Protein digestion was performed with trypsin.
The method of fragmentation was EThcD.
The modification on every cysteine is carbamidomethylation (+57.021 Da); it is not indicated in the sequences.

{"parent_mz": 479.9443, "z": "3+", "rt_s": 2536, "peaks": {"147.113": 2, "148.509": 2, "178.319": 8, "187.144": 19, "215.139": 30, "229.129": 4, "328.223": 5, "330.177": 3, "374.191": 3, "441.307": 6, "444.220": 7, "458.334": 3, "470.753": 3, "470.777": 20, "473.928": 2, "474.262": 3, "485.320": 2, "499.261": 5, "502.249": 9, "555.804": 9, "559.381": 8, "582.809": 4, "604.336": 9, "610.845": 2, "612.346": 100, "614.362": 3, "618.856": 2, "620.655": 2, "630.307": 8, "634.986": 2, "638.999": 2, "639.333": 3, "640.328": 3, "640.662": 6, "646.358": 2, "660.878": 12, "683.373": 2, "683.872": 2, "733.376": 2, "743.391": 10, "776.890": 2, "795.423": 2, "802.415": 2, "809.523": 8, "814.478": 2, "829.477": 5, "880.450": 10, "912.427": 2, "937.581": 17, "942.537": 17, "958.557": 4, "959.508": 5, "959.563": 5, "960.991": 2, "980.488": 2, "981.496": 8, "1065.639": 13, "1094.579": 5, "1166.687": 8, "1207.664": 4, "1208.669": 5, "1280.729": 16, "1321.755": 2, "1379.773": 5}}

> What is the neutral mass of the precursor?
The expression (m/z − 1.00728) × 3 evaluates to 1436.811 Da.

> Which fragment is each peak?
- y10++, 612.346
- b2+, 215.139
- a2+, 187.144
- c8+, 937.581
- c11+, 1280.729
- c9+, 1065.639
- z11++, 660.878
- z6+, 743.391
- z7+, 880.450
- y9++, 555.804
- z10++, 604.336
- z4+, 502.249
- z5+, 630.307
- c10+, 1166.687
- c7+, 809.523
- z8+, 981.496
- c5+, 559.381
- b4+, 441.307
- y8++, 499.261
- b3+, 328.223
- z9+, 1094.579
- z10+H+, 1208.669
- z10+, 1207.664
- z3+, 374.191
- c4+, 458.334
- z11+H+, 1321.755
- y8-NH3+, 980.488

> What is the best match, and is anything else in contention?
1. TILITHLQQTNR	almost certain

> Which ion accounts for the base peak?
The m/z 612.346 peak is y10++, meaning the last 10 residues (LITHLQQTNR), charge 2+.

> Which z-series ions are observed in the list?
z3, z4, z5, z6, z7, z8, z9, z10 and z11.

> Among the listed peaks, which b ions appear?
b2, b3 and b4.